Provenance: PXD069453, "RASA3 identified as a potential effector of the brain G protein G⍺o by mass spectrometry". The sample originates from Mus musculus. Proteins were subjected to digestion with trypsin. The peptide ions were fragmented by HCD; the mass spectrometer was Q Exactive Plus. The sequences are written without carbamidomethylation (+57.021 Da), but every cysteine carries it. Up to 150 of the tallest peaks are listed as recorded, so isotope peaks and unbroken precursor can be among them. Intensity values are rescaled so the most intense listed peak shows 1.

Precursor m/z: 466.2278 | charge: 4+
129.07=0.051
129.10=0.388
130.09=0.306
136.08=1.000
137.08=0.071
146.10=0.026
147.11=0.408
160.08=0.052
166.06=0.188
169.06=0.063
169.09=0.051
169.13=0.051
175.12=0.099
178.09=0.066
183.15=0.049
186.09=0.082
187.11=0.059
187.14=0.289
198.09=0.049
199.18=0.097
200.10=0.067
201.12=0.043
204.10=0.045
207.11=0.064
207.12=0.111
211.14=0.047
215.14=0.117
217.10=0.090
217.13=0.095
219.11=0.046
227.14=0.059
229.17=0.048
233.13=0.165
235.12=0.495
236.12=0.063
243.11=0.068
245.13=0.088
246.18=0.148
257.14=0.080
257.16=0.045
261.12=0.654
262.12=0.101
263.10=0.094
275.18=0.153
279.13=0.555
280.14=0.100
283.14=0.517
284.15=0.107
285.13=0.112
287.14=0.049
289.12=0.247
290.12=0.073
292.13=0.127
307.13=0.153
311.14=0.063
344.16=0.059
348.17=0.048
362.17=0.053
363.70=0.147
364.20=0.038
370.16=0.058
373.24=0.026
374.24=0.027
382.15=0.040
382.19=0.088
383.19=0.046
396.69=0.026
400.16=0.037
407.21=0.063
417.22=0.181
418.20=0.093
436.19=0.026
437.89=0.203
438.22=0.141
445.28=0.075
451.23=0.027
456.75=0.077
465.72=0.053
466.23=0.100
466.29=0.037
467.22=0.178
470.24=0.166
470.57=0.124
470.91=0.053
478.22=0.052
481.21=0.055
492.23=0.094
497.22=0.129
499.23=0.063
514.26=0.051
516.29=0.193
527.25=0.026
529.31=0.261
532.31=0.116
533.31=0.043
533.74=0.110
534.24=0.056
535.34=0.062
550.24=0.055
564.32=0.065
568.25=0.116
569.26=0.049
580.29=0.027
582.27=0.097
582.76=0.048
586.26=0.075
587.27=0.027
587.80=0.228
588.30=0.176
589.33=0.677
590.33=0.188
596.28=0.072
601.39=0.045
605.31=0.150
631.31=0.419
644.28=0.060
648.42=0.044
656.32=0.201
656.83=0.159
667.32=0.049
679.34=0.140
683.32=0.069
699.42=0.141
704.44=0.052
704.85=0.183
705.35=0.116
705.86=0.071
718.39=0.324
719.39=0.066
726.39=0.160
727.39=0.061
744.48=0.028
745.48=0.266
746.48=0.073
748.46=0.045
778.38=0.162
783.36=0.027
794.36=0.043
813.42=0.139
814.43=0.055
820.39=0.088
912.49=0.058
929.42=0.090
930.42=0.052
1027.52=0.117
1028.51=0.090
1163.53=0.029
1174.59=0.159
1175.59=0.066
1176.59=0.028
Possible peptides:
#1 (ac)-TYFPHFDVSHGSAQVK (80%)
#2 anything else (20%)
Observed mass: 1860.882 Da
Ion assignments: y1-18 (129.10), y1-17 (130.09), imm Y (136.08), imm Y isotope (137.08), y1 (147.11), y2 (246.18), a2 (279.13), a2 isotope (280.14), int. SAQ (287.14), b2-18 (289.12), b2-18 isotope (290.12), b2 (307.13), int. GSAQ (344.16), y7^2 (363.70), y3 (374.24), int. FPH (382.19), int. FPH isotope (383.19), y8^2 (407.21), b3-18 (436.19), y12^3 (437.89), y12^3 isotope (438.22), y4 (445.28), y9^2 (456.75), prec^4 (466.23), y13^3 (470.24), y13^3 isotope (470.57), y13^3 2nd isotope (470.91), int. PHFD (497.22), int. HFDV (499.23), y10^2 (514.26), y5 (532.31), y5 isotope (533.31), y11^2 (587.80), y11^2 isotope (588.30), y6 (589.33), y6 isotope (590.33), int. PHFDV (596.28), y12^2 (656.32), y12^2 isotope (656.83), int. PHFDVS (683.32), y13^2 (704.85), y13^2 isotope (705.35), y13^2 2nd isotope (705.86), y7 (726.39), y7 isotope (727.39), y14^2 (778.38), y8 (813.42), y8 isotope (814.43), y9 (912.49), y10 (1027.52), y11 (1174.59), y11 isotope (1175.59), y11 2nd isotope (1176.59)